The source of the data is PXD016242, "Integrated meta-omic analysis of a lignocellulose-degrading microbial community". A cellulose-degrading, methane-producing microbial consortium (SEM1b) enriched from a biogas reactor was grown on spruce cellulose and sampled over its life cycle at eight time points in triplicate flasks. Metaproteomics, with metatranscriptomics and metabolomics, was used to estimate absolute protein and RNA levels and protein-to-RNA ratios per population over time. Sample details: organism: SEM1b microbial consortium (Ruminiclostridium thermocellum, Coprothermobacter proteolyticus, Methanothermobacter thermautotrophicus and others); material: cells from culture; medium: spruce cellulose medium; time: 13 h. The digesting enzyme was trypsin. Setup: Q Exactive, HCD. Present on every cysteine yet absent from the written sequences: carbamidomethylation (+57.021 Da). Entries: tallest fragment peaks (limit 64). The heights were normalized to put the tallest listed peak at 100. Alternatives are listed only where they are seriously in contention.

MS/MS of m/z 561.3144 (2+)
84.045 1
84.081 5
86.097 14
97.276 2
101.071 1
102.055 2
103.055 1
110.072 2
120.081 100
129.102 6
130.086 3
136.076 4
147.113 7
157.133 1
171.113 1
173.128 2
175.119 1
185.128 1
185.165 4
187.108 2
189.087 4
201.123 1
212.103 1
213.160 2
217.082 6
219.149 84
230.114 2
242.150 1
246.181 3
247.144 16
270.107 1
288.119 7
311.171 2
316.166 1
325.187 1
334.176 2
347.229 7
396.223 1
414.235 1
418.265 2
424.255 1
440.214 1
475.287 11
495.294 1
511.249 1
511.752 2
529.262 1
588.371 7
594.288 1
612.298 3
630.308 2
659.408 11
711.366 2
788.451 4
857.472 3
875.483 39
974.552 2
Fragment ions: 120.081: imm(F); 219.149: a2; 875.483: y9; 247.144: b2; 86.097: imm(L/I); 475.287: y5; 659.408: y7; 288.119: internal-SEA; 147.113: y1; 347.229: y3; 588.371: y6; 217.082: internal-SE; 129.102: y1-H2O; 84.081: imm(K-NH3); 788.451: y8; 189.087: internal-SE-CO; 130.086: y1-NH3; 246.181: y2; 857.472: y9-H2O; 418.265: y4; 173.128: internal-TV-CO; 334.176: b3; 974.552: y10; 102.055: imm(E); 187.108: internal-VS; 230.114: internal-GAT; 171.113: internal-LG; 242.150: internal-ALG; 212.103: internal-GAT-H2O; 84.045: imm(E-H2O); 316.166: b3-H2O; 270.107: internal-SEA-H2O; 185.128: internal-AL; 157.133: internal-AL-CO; 201.123: internal-TV
Proposed peptide: FVSEALGATVK [99%]
Modifications: none; Chemical formula: C51H84N12O16; Calculated monoisotopic mass: 1120.6128 Da; Mass error: +1.3 ppm; Bonds covered: 10 of 10; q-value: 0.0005; Organism: Acetivibrio thermocellus; Order taken from the database: none